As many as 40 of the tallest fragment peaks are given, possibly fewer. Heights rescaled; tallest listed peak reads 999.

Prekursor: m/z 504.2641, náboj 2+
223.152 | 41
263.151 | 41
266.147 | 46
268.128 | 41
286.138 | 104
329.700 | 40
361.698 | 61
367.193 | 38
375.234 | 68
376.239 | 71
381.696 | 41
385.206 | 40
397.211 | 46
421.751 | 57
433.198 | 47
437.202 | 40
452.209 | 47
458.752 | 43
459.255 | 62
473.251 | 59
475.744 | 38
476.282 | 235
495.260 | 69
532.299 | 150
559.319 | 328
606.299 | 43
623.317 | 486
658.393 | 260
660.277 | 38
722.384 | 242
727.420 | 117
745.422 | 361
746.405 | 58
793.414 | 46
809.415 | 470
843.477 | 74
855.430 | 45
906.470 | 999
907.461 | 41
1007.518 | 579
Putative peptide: TPSVM(ox)TLSR
Est. probability: 99%
Modifications: oxidation on M5
Precursor mass error: +1.9 ppm
Explained intensity: 73%
Backbone bonds with an ion: 6 of 8
Source protein: Transketolase (CCNA_03735, A0A0H3CFS6)
Taxon: Caulobacter vibrioides
Peaks accounted for: 375.234 is y3, 476.282 is y4, 623.317 is y5, 722.384 is y6, 361.698 is y6++, 809.415 is y7, 906.470 is y8, 286.138 is b3, 385.206 is b4, 459.255 is y4-NH3, 559.319 is y5-CH4SO, 745.422 is y7-CH4SO, 268.128 is b3-H2O, 367.193 is b4-H2O, 495.260 is precursor-H2O++, 1007.518 is precursor

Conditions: The analysed material came from Caulobacter vibrioides NA1000. The sample: strain: NA1000; material: whole cells. The proteins were cleaved with trypsin. The mass spectrometer was timsTOF Pro.